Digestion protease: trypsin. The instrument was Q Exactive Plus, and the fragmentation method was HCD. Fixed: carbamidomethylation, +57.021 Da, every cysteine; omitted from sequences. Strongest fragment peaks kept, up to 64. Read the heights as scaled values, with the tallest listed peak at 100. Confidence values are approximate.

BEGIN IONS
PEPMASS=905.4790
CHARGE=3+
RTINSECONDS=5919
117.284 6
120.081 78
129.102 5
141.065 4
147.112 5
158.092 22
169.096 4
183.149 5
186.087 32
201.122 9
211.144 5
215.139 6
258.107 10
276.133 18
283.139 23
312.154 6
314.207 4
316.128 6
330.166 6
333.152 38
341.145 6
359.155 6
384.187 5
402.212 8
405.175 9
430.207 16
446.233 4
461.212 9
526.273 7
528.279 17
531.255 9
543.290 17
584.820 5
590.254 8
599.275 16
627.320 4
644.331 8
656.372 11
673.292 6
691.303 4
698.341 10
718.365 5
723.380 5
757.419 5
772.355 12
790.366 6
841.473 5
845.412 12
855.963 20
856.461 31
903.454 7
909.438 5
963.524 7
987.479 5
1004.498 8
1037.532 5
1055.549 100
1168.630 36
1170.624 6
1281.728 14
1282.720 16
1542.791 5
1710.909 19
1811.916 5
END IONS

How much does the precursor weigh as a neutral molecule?
2713.415 Da, obtained as 3 × (m/z − 1.00728).

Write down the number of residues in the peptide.
Residue count: 24.

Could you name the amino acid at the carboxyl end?
Lysine, i.e. K.

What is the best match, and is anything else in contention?
NAFQETVITPANFILPLFVHEGEK
P(correct): 0.99

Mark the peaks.
y9 at 1055.549, immonium F at 120.081, b3 at 333.152, y10 at 1168.630, b2 at 186.087, y15(2+) isotope at 856.461, internal-PAN at 283.139, a2 at 158.092, y15(2+) at 855.963, y15 at 1710.909, internal-FQ at 276.133, y9(2+) at 528.279, internal-PANFI at 543.290, y5 at 599.275, internal-PANF at 430.207, y11 at 1281.728, y7 at 845.412, b7-H2O at 772.355, internal-PANFIL at 656.372, y6 at 698.341, internal-QE at 258.107, b4 at 461.212, internal-FQE at 405.175, internal-TV at 201.122, b5 at 590.254, b9 at 1004.498, b8 at 903.454, b7 at 790.366, internal-ETV at 330.166, internal-QET-H2O at 341.145, internal-ETV-H2O at 312.154, internal-IT at 215.139, internal-QET at 359.155, b3-NH3 at 316.128, b6-H2O at 673.292, internal-LP at 211.144, internal-LP-CO at 183.149, internal-PLFVHE at 723.380, y1-H2O at 129.102, y1 at 147.112, y10(2+) at 584.820, internal-TPAN at 384.187, b9-NH3 at 987.479, y9-H2O at 1037.532, internal-TVI at 314.207, b6 at 691.303, internal-PA at 169.096

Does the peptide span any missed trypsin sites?
Zero missed sites.